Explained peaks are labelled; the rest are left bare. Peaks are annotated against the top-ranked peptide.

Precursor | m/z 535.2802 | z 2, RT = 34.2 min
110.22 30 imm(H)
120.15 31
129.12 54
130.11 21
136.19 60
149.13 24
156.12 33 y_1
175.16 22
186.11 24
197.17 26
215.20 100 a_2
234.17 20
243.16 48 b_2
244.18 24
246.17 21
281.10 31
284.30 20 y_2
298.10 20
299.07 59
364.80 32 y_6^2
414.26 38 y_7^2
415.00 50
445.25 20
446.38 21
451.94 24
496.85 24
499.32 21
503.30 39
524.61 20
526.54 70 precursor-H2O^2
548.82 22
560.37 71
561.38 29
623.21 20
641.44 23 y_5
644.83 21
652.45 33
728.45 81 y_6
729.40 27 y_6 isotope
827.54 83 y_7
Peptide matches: {"EIVSELDKH": "98%"}
Formula: C46H76N12O17 | Bonds covered: 5 of 8 | Stretches of unproven order: E1-I2, E5-D7

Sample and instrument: Protease: trypsin. The instrument was Orbitrap Fusion, and the fragmentation method was HCD. Expect fragment mass errors of up to 0.5 m/z.